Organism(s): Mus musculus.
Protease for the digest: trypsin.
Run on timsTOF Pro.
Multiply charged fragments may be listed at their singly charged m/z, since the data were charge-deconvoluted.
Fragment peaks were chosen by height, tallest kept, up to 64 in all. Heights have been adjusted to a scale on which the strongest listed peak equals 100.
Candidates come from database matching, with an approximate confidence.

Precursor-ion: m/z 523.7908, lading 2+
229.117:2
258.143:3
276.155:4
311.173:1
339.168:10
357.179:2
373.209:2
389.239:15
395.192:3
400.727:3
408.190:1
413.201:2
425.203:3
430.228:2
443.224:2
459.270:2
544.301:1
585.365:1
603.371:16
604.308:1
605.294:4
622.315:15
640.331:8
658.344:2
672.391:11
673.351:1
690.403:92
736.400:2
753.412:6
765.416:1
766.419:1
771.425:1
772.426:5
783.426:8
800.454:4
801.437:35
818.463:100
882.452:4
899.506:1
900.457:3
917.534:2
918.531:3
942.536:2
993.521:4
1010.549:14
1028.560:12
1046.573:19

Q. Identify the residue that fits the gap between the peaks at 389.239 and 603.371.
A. Observed 214.132, residue mass 214.132, matched to lysine (K) with hydroxyisobutyrylation.

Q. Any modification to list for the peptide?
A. Yes, hydroxyisobutyrylation on K5.

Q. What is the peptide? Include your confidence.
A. EVQSK[+86.0368]IEK 0.90

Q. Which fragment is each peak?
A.
229.117	b2
258.143	y2-H2O
276.155	y2
339.168	b3-H2O
357.179	b3
389.239	y3
400.727	y6-H2O++
430.228	int. QSK[+86.0368]
459.270	y7++
544.301	int. SK[+86.0368]IE
585.365	y4-H2O
603.371	y4
640.331	b5-H2O
658.344	b5
672.391	y5-H2O
690.403	y5
753.412	b6-H2O
771.425	b6
800.454	y6-H2O
801.437	y6-NH3
818.463	y6
882.452	b7-H2O
900.457	b7
917.534	y7
1046.573	precursor

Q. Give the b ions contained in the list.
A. b2, b3, b5, b6 and b7.

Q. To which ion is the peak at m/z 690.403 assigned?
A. Identity of m/z 690.403: y5 - the last 5 residues (SKIEK), charge 1+.